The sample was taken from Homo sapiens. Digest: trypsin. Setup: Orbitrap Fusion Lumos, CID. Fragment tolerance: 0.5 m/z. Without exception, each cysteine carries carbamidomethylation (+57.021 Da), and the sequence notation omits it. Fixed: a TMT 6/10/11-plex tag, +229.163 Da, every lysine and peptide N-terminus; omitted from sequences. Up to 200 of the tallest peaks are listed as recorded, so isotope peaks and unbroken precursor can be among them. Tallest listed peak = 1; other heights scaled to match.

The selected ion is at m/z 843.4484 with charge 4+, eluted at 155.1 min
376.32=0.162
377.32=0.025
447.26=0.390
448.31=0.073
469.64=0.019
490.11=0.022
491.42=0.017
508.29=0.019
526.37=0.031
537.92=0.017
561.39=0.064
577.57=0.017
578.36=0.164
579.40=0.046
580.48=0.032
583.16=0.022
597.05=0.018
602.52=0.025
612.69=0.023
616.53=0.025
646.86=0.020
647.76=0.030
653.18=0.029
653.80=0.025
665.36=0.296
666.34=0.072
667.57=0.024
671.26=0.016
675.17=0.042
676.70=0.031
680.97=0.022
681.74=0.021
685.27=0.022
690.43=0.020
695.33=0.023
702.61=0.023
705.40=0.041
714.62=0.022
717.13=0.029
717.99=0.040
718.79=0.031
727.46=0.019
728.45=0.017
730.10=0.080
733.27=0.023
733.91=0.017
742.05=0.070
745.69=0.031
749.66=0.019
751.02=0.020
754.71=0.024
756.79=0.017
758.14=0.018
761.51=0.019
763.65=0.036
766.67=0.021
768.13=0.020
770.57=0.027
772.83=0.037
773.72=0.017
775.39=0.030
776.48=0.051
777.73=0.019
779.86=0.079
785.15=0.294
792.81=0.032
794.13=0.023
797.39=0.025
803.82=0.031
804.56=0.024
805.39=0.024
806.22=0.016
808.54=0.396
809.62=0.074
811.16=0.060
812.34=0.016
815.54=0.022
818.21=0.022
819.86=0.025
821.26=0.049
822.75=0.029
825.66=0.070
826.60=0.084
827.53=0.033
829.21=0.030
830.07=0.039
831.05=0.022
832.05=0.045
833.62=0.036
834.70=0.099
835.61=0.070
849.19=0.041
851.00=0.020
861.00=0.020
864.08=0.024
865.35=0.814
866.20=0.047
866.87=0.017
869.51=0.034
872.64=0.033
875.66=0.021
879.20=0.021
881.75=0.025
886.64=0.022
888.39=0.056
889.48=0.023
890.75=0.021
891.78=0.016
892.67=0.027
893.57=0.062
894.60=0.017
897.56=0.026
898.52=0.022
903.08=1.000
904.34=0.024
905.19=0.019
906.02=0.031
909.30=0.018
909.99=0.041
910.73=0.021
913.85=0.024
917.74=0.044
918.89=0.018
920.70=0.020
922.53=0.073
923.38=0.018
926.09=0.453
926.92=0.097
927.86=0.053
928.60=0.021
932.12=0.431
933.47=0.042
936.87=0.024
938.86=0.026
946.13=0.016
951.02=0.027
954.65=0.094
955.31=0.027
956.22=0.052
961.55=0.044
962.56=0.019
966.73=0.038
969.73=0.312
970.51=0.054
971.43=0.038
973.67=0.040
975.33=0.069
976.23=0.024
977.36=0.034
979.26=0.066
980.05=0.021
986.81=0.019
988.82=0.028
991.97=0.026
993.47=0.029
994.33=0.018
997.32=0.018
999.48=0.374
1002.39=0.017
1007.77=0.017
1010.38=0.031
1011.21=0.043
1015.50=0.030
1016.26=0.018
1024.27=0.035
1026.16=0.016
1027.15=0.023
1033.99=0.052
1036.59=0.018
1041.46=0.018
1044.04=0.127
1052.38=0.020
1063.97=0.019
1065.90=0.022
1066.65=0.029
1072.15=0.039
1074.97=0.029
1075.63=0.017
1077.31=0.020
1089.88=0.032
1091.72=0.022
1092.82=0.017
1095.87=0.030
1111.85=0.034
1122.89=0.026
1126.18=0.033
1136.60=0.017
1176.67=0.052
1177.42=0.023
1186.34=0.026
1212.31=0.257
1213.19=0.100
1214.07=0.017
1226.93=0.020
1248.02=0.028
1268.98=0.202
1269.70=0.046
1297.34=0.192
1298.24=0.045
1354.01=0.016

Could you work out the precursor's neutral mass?
Computed: 3369.764 Da. Method: (m/z − 1.00728) × 4.

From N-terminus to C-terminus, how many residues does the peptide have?
Number of residues: 27.

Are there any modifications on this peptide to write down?
No, none.

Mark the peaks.
376.32 -> y1, 447.26 -> y2, 578.36 -> y3, 665.36 -> y4, 785.15 -> b19³⁺, 1212.31 -> b20²⁺, 808.54 -> b20³⁺, 1268.98 -> b21²⁺, 1297.34 -> b22²⁺, 865.35 -> b22³⁺, 903.08 -> b23³⁺, 932.12 -> b24³⁺, 999.48 -> b26³⁺, 377.32 -> y1+i, 448.31 -> y2+i, 579.40 -> y3+i, 666.34 -> y4+i

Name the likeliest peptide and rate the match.
* AADHLEALAAIEDFFLEHEALGISMAK | very high, 99%

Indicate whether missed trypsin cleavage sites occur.
None were missed.

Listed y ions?
y1, y2, y3 and y4.